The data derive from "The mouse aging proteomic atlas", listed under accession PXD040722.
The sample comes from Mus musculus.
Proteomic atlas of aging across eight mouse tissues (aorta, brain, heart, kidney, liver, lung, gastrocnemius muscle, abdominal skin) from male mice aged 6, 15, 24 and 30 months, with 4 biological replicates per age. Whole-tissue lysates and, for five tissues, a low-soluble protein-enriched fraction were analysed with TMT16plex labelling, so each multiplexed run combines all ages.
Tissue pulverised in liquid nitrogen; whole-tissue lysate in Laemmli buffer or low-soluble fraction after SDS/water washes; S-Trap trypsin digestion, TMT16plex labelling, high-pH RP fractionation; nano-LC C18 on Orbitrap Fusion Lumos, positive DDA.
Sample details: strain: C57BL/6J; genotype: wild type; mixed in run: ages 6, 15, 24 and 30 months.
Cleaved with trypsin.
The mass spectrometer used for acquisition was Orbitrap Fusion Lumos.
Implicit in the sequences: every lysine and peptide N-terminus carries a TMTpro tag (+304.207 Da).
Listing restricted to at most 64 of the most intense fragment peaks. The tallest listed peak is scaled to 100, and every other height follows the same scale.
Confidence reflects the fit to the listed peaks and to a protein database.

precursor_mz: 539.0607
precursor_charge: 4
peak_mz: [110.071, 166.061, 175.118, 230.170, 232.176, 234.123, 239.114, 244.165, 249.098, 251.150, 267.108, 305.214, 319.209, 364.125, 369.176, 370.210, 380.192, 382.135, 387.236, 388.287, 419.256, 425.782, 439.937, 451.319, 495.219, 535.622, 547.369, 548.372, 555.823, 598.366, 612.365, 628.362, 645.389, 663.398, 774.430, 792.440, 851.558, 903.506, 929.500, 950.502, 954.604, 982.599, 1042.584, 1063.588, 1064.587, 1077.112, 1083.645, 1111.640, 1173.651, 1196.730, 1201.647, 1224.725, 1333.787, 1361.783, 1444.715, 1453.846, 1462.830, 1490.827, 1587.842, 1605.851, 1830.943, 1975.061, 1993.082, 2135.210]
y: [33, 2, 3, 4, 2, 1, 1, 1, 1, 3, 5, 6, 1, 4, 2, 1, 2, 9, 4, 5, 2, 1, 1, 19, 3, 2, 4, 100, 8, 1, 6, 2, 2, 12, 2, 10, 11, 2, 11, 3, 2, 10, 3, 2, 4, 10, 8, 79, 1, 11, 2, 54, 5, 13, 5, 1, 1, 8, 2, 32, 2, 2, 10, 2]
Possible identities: {"NKMEIHEDPK": "99%"}
Molecular formula: C76[13C]21H160N18[15N]6O27S; Calculated monoisotopic mass: 2152.2132 Da; Intensity explained: 84%; Bonds covered: 9 of 9; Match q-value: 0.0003; Protein: Myosin-binding protein C, fast-type (Mybpc2, Q5XKE0); Species: Mus musculus; Precursor neutral mass: 2152.214 Da
Peak assignments: y1 451.319; y2 548.372; y3 663.398; y4 792.440; y5 929.500; y6 1042.584; b1 419.256; b2 851.558; b3 982.599; b4 1111.640; b5 1224.725; b6 1361.783; b7 1490.827; b8 1605.851; y3-H2O 645.389; y4-H2O 774.430; b8-H2O 1587.842; a3 954.604; a4 1083.645; a5 1196.730; a6 1333.787; a7 1462.830; precursor 2+ 1077.112; int. HE-CO 239.114; int. HE-H2O 249.098; int. IH 251.150; int. HE 267.108; int. HED-H2O 364.125; int. EIH 380.192; int. HED 382.135; int. IHED 495.219; Imm-H 110.071; tag ion 305.214